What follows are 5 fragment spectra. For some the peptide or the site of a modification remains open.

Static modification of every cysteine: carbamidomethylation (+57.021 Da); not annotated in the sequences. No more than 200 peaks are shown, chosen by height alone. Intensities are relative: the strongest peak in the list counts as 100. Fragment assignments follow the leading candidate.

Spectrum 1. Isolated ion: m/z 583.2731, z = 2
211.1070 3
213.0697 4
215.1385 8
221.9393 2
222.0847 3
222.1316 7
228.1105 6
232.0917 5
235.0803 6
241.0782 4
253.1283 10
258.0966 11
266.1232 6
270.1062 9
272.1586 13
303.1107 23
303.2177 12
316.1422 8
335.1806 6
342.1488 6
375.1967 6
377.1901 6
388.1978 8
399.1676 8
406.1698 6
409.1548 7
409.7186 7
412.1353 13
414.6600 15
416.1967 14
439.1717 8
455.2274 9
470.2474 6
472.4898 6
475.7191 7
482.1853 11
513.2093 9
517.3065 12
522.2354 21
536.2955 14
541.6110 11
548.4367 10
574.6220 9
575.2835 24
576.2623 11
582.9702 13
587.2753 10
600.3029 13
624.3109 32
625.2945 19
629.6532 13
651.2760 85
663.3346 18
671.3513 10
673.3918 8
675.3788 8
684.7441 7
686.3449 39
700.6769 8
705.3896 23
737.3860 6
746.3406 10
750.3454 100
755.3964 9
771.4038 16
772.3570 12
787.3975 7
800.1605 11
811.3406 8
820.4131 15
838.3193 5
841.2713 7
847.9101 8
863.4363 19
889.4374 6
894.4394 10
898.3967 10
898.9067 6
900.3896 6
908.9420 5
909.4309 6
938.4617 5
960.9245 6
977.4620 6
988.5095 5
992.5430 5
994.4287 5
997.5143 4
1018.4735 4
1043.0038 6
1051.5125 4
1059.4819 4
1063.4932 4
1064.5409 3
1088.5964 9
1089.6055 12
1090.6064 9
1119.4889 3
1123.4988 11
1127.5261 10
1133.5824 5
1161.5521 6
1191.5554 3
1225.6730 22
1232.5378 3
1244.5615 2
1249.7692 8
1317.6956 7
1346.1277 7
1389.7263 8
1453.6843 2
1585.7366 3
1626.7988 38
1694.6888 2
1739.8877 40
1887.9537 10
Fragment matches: 522.2354 y4, 651.2760 y5, 750.3454 y6, 863.4363 y7, 977.4620 y8, 303.1107 b3, 416.1967 b4, 587.2753 y5-CH4SO, 686.3449 y6-CH4SO, 399.1676 b4-NH3
Best candidate: GMNIVEAM(ox)ER
ID confidence: 99%
Other contenders: nothing close
Modifications: oxidation on M8
Chemical formula: C46H80N14O17S2
Theoretical neutral mass: 1164.5267 Da
Matched intensity: 25%
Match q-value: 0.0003

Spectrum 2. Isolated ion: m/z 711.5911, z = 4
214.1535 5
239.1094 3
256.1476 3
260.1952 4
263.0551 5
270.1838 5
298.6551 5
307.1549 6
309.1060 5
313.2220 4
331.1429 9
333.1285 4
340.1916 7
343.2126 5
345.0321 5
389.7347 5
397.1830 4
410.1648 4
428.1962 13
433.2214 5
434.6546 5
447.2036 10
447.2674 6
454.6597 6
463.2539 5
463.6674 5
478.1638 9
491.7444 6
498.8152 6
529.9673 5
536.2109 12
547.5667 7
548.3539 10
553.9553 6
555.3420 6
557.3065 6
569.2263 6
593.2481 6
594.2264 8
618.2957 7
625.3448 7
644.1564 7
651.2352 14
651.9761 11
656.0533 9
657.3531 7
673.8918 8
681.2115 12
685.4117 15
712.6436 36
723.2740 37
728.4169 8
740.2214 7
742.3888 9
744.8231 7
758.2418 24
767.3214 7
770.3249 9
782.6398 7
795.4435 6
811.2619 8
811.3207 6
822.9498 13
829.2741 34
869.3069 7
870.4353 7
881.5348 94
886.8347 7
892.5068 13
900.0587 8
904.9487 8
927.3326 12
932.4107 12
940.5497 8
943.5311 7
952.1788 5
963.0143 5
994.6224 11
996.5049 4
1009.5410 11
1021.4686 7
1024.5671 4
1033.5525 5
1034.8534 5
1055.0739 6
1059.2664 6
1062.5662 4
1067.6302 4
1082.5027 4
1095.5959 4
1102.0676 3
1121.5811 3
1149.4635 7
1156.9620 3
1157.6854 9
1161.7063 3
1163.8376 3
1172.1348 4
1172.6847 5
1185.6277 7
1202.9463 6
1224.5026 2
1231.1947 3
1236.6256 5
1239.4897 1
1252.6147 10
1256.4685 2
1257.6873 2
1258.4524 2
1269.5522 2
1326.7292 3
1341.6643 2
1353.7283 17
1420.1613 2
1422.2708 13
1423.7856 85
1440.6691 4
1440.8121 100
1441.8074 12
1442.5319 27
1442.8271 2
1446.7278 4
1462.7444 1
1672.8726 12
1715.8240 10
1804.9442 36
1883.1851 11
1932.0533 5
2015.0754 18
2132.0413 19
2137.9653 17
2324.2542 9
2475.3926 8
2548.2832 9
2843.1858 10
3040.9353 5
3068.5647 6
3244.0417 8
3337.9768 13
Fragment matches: 548.3539 y4, 685.4117 y5, 343.2126 y5++, 881.5348 y7, 994.6224 y8, 1157.6854 y9, 1440.8121 y11, 529.9673 y12+++, 822.9498 y13++, 1804.9442 y14, 2015.0754 y16, 758.2418 b6, 829.2741 b7, 463.6674 b8++, 1256.4685 b11, 1326.7292 y10-NH3, 1423.7856 y11-NH3, 740.2214 b6-H2O, 811.2619 b7-H2O, 454.6597 b8-H2O++, 1269.5522 b21-H2O++, 331.1429 LCG internal, 428.1962 PLCG internal, 447.2036 PWY internal, 447.2674 LPVH internal, 1441.8074 y11 M+1
Best candidate: AH(ox)CEEDAPLCGFPWYLPVHFLIR
ID confidence: 70%
Other contenders: anything else (30%)

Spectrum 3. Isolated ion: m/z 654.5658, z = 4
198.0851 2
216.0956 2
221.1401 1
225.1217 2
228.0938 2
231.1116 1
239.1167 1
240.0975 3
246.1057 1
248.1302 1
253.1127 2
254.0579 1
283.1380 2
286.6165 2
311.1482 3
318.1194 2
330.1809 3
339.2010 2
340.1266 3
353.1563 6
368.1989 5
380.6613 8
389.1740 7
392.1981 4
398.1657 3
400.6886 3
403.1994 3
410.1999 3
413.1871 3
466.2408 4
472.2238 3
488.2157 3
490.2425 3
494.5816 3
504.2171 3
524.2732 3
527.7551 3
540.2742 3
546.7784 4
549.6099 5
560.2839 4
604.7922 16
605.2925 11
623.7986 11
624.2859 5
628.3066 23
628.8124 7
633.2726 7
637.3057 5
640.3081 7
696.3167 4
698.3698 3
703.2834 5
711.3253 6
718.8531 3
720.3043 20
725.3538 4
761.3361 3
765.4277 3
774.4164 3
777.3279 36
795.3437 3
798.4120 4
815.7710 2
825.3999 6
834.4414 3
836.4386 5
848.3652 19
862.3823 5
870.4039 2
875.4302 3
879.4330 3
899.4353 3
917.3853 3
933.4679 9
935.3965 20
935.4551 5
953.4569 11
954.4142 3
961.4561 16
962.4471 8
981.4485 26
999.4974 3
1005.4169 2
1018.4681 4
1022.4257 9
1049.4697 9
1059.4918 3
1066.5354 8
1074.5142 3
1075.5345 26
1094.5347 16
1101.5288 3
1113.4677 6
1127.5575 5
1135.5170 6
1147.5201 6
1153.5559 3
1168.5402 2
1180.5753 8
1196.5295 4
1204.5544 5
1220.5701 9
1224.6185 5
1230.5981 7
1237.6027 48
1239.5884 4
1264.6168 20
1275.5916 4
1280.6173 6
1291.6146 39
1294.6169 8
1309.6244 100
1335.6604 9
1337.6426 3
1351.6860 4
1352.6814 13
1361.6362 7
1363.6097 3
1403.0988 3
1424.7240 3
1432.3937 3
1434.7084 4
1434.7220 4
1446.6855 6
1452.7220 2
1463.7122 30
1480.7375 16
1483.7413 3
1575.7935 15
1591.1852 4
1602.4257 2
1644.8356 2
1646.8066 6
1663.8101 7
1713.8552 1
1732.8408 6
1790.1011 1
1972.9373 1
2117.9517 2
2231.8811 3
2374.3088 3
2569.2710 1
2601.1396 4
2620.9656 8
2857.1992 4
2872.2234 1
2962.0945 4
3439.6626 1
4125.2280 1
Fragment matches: 253.1127 y4++, 633.2726 y5, 720.3043 y6, 777.3279 y7, 389.1740 y7++, 848.3652 y8, 935.3965 y9, 1022.4257 y10, 1135.5170 y11, 490.2425 b8++, 546.7784 b9++, 628.3066 b10++, 1352.6814 b11, 1480.7375 b12, 318.1194 y2-NH3, 703.2834 y6-NH3, 380.6613 y7-NH3++, 917.3853 y9-H2O, 1005.4169 y10-NH3, 935.4551 y17-NH3++, 239.1167 b2-H2O, 240.0975 b2-NH3, 711.3253 b6-H2O, 825.3999 b7-NH3, 961.4561 b8-H2O, 962.4471 b8-NH3, 1075.5345 b9-NH3, 1237.6027 b10-H2O, 1335.6604 b11-NH3, 1463.7122 b12-NH3, 1575.7935 b13-H2O, 1663.8101 b14-NH3, 875.4302 b15-H2O++, 198.0851 SQ-H2O internal, 216.0956 SQ internal, 246.1057 SSA internal, 339.2010 PQL internal, 628.8124 b10++ M+1
Best candidate: QQATYHLHIYPQLSSAGSQT(-h2o)SCR
ID confidence: 20%
Other contenders: QQATYHLHIYPQLSSAGSQTS(-h2o)CR (15%); QQATYHLHIYPQLSSAGS(-h2o)QTSCR (5%); anything else (60%)

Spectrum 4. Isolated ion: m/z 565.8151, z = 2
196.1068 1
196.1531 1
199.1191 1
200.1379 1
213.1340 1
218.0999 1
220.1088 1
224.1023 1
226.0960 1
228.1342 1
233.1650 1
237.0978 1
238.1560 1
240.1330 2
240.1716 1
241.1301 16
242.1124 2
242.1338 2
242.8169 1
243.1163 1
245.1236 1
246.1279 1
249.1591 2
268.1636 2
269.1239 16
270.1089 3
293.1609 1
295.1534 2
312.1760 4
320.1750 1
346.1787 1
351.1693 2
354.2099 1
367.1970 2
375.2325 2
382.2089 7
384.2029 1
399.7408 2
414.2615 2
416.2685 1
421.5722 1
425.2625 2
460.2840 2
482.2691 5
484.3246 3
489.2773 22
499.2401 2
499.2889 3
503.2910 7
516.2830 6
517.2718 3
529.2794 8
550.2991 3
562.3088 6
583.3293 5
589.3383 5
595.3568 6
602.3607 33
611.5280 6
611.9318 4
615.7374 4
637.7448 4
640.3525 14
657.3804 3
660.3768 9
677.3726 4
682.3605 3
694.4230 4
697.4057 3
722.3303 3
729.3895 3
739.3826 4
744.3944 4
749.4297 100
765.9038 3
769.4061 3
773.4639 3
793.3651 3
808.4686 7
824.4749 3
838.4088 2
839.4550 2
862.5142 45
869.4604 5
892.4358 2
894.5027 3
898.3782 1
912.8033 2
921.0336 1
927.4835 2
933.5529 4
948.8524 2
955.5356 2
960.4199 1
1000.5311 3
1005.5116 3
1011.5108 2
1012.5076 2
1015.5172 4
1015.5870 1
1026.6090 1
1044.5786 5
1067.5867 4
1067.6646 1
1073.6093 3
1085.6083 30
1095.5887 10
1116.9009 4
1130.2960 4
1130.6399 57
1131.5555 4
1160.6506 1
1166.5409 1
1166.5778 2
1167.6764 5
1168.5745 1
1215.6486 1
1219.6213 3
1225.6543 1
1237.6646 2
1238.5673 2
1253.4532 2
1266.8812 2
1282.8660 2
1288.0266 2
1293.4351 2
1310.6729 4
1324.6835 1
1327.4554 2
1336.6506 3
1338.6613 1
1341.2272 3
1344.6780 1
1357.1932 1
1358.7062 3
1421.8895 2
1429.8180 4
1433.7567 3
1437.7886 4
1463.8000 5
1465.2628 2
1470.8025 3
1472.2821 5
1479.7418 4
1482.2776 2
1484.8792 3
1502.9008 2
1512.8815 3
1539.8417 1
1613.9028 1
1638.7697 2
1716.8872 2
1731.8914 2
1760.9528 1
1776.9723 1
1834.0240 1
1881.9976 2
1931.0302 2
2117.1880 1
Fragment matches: 375.2325 y3, 489.2773 y4, 602.3607 y5, 749.4297 y6, 862.5142 y7, 933.5529 y8, 269.1239 b3, 382.2089 b4, 529.2794 b5, 245.1236 y2-NH3, 739.3826 b7-NH3, 241.1301 a3, 268.1636 T(-h2o)AI internal, 242.1338 a3 M+1, 246.1279 y2-NH3 M+1
Best candidate: NT(-h2o)AIFINISR
ID confidence: 90%
Other contenders: nothing close
Modifications: dehydration on T2
Chemical formula: C51H83N15O14
Theoretical neutral mass: 1129.6244 Da
Matched intensity: 36%
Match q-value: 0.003

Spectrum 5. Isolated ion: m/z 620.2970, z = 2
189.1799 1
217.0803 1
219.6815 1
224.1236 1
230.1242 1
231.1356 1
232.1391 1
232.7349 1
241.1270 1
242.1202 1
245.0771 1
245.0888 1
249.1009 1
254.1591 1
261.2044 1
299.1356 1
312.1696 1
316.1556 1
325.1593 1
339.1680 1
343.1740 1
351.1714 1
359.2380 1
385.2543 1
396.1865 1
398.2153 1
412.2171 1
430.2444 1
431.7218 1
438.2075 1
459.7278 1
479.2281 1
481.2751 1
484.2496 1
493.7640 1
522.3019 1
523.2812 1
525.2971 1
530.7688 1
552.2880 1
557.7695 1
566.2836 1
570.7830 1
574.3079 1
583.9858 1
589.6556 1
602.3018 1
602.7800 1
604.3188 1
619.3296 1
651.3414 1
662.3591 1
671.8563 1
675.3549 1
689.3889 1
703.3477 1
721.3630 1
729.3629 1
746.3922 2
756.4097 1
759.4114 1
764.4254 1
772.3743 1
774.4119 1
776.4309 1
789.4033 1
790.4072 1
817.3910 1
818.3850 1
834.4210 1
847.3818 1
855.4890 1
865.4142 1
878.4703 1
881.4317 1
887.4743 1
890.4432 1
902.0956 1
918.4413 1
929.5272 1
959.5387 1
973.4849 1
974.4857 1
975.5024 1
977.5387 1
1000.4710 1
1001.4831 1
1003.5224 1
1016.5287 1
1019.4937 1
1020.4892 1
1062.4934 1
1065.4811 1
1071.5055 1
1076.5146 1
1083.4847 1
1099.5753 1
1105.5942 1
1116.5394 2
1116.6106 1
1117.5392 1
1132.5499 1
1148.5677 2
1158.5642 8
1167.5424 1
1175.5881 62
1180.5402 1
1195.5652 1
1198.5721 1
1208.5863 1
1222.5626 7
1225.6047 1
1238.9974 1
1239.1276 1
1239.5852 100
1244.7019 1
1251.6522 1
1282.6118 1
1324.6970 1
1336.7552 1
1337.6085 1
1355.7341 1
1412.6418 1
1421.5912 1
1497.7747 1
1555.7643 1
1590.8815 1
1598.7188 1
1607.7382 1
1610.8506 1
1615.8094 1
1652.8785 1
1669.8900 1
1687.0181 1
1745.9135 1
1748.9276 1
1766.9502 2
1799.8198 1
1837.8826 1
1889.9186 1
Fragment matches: 1083.4847 y10, 254.1591 b2, 398.2153 b4, 602.3018 b6, 703.3477 b7, 817.3910 b8, 918.4413 b9, 459.7278 b9++, 1065.4811 b10, 721.3630 y6-CH4SO, 865.4142 y8-CH4SO, 1019.4937 y10-CH4SO, 438.2075 b5-NH3, 343.1740 b7-H2O++, 1001.4831 b10-CH4SO, 574.3079 a6, 675.3549 a7, 789.4033 a8, 890.4432 a9, 1239.5852 p, 1020.4892 y10-CH4SO M+1
Best candidate: RPGSGFTNTM(ox)R
ID confidence: 40%
Other contenders: RP(ox)GSGFTNTMR (20%); anything else (40%)

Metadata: The sample originates from Mus musculus. Enzymatic digestion was performed using trypsin. Mass spectrometer used: timsTOF Pro. Multiply charged fragments may be listed at their singly charged m/z, since the data were charge-deconvoluted.